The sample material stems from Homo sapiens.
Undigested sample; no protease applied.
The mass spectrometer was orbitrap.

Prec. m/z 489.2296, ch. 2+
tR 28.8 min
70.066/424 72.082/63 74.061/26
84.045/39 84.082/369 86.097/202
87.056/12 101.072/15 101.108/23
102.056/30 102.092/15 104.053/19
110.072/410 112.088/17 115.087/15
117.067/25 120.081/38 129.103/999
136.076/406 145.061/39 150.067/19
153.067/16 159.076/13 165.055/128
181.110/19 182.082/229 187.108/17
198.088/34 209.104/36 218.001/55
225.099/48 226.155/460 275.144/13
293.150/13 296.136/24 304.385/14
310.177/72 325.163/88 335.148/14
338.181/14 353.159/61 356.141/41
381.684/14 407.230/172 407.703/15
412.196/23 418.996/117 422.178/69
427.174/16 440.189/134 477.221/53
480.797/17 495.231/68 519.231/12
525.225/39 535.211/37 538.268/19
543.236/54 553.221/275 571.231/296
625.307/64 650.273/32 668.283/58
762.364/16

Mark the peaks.
immonium P (70.07); immonium K-NH3 (84.08); immonium K (101.11); immonium M (104.05); immonium H (110.07); a(2) (117.07); immonium Y (136.08); b(2) (145.06); internal-SA (159.08); internal-AH-CO (181.11); y(1) (182.08); b(3)-H2O (198.09); internal-AH (209.10); internal-HS (225.10); internal-PK (226.16); y(2)-NH3 (293.15); internal-SAH (296.14); y(2) (310.18); a(4) (325.16); b(4)-H2O (335.15); b(4) (353.16); internal-HSM (356.14); y(6) 2+ (381.68); y(3) (407.23); a(5) (412.20); b(5)-H2O (422.18); internal-AHSM (427.17); b(5) (440.19); y(4) (538.27); a(6) (543.24); b(6)-H2O (553.22); b(6) (571.23); y(5) (625.31); b(7)-H2O (650.27); b(7) (668.28); y(6) (762.36)

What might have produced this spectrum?
1) GSAHSMPKY (very high)

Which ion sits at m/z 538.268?
What appears at m/z 538.268 is y(4), namely the last 4 residues (MPKY), charge 1+.